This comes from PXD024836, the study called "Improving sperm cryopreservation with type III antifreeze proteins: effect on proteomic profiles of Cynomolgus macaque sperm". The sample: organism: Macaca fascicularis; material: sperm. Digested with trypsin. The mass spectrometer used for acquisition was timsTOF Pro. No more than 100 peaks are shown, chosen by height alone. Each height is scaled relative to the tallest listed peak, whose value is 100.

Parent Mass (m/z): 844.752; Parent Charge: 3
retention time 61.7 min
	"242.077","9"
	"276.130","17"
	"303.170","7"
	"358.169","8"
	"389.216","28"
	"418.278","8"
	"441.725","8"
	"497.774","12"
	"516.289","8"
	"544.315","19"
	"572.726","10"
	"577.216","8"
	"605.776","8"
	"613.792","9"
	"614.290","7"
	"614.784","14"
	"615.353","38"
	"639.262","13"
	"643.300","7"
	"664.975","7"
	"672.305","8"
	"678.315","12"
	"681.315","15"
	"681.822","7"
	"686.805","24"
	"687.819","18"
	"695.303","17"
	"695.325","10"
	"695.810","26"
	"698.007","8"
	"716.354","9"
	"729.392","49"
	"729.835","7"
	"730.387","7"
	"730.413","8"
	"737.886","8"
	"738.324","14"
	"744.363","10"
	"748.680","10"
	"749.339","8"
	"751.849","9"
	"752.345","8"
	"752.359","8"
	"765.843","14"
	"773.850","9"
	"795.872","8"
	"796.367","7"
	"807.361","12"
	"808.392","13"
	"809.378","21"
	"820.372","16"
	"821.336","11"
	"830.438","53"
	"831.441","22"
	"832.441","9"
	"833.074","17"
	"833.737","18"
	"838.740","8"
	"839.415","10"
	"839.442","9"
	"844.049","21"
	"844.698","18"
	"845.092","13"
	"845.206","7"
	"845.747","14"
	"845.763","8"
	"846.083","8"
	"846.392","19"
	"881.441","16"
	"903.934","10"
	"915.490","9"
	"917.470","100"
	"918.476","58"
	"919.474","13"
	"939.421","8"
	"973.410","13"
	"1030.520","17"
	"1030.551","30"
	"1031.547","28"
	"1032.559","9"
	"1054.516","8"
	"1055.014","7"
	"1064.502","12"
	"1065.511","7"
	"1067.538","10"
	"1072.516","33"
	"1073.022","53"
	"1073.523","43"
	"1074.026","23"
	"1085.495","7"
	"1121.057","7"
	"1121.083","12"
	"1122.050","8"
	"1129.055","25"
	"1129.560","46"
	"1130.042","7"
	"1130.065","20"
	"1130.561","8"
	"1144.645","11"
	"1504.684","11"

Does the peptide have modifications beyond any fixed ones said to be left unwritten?
No modification to report.

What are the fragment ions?
* 276.130 = b2
* 303.170 = y2
* 389.216 = b3
* 544.315 = y4
* 613.792 = b10²⁺
* 614.290 = b10²⁺ isotope
* 615.353 = y5
* 686.805 = b11-NH3²⁺
* 695.325 = b11²⁺
* 729.392 = y6
* 751.849 = b12²⁺
* 752.345 = b12²⁺ isotope
* 808.392 = b13²⁺
* 830.438 = y7
* 831.441 = y7 isotope
* 832.441 = y7 2nd isotope
* 838.740 = precursor-H2O³⁺
* 917.470 = y8
* 918.476 = y8 isotope
* 919.474 = y8 2nd isotope
* 1030.551 = y9
* 1031.547 = y9 isotope
* 1032.559 = y9 2nd isotope
* 1072.516 = y18²⁺
* 1073.022 = y18²⁺ isotope
* 1073.523 = y18²⁺ 2nd isotope
* 1074.026 = y18²⁺ 3rd isotope
* 1129.055 = y19²⁺
* 1129.560 = y19²⁺ isotope
* 1130.065 = y19²⁺ 2nd isotope
* 1130.561 = y19²⁺ 3rd isotope

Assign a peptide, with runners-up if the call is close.
FQLPDWHTNSYLLSTNAQLQR [confident]

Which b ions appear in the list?
b2, b3, b10, b11, b12 and b13.

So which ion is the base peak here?
m/z 917.470: y8, the last 8 residues (STNAQLQR), charge 1+.

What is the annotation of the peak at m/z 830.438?
The ion y7 accounts for m/z 830.438: the last 7 residues (TNAQLQR), charge 1+.